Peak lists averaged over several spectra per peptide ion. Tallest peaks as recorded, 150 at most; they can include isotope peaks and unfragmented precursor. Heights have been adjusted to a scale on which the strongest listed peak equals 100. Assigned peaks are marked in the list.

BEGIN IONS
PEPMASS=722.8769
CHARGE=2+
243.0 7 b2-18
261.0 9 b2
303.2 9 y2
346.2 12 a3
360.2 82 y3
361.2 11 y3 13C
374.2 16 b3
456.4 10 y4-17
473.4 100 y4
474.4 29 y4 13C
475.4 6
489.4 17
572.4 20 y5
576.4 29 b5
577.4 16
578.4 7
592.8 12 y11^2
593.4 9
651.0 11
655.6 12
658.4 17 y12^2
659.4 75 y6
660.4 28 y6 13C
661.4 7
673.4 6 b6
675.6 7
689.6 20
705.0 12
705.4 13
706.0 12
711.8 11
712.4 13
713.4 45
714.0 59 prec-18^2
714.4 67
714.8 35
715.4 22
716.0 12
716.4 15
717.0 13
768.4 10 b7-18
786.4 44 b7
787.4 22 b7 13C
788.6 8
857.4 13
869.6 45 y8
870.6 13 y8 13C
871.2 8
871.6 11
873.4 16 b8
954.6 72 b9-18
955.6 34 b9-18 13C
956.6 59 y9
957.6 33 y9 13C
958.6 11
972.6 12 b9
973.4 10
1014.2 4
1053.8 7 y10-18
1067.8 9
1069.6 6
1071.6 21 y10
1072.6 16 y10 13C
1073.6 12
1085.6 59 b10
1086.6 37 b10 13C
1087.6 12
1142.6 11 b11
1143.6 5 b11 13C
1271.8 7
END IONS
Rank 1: [+42.0106]-SMIDSPLSVLGQR
Probability: 99%
Modified residues: acetylation on the N-terminus; Formula: C61H105N17O21S; Calculated mass: 1443.7392 Da; Intensity explained: 68%

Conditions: The origin of the sample is Danio rerio. For these spectra the fragmentation method was CID. Fragment m/z values are accurate only to about 0.5.